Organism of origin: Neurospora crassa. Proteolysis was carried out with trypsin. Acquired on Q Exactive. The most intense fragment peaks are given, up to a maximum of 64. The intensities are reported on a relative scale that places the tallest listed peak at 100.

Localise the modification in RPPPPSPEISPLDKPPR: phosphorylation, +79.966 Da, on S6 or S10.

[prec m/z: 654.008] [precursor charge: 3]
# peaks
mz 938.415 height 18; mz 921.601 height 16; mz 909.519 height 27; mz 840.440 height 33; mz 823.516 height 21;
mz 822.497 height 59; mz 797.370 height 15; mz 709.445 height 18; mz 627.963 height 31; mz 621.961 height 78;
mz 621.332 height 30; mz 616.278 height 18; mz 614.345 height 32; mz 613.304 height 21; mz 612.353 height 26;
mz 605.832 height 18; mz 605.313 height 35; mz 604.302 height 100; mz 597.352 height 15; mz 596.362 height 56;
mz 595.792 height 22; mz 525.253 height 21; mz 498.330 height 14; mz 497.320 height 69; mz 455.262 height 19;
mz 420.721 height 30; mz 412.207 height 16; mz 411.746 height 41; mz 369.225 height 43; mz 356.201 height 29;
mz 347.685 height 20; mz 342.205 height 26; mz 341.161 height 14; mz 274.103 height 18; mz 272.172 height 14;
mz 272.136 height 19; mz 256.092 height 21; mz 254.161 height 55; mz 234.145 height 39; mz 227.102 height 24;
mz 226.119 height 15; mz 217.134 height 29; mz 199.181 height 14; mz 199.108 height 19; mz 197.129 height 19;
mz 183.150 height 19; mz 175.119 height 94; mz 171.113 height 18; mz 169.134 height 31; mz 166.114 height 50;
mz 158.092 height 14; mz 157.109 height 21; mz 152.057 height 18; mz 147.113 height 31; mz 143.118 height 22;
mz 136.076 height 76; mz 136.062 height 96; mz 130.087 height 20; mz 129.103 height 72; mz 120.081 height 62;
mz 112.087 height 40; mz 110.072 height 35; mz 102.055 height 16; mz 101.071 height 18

The modification lies on S6, hence RPPPPS(+79.97)PEISPLDKPPR. Evidence: y8++ at 455.262, y8+ at 909.519 and b8+ at 938.415. Fits S6. Does not fit S10.

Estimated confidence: 99%
Labelled peaks:
immonium E 102.055
immonium R-NH3 112.087
y1-H2O+ 157.109
y1-NH3+ 158.092
y1+ 175.119
b2+ 254.161
y2+ 272.172
b7-H3PO4++ 356.201
y3+ 369.225
y7++ 411.746
b8-H3PO4++ 420.721
y8++ 455.262
y4+ 497.320
y5+ 612.353
b6-H3PO4+ 614.345
b8-H3PO4+ 840.440
y8+ 909.519
b8+ 938.415